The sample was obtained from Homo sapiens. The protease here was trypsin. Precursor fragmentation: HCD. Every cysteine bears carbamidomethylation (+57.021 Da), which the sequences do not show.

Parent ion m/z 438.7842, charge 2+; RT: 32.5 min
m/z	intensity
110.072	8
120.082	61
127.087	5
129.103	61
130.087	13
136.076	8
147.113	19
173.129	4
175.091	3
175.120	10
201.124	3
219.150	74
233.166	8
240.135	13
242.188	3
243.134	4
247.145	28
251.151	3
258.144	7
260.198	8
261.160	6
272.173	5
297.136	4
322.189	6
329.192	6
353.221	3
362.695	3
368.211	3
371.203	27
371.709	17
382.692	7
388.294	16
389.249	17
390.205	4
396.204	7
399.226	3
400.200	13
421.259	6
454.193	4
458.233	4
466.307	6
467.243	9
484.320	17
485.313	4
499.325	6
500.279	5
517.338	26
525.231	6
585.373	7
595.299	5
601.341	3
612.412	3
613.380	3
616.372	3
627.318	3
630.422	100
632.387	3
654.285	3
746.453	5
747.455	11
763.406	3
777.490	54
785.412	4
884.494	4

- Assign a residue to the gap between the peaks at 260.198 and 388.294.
  For a gap of 128.096, the match is lysine (K), with residue mass 128.095.

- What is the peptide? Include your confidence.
  VFLEKLK (very strong)

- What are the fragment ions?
  147.113 y1 | 260.198 y2 | 388.294 y3 | 517.338 y4 | 630.422 y5 | 777.490 y6 | 389.249 y6++ | 247.145 b2 | 129.103 y1-H2O | 130.087 y1-NH3 | 242.188 y2-H2O | 499.325 y4-H2O | 612.412 y5-H2O | 219.150 a2 | 233.166 FL-CO internal | 240.135 EK-H2O internal | 243.134 LE internal | 258.144 EK internal | 261.160 FL internal | 390.205 FLE internal | 120.082 F immonium

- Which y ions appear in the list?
  y1, y2, y3, y4, y5 and y6.

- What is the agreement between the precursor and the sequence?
  The error is +6.6 ppm, given a calculated m/z of 438.7813.

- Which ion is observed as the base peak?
  The signal at m/z 630.422 is annotated y5: the last 5 residues (LEKLK), charge 1+.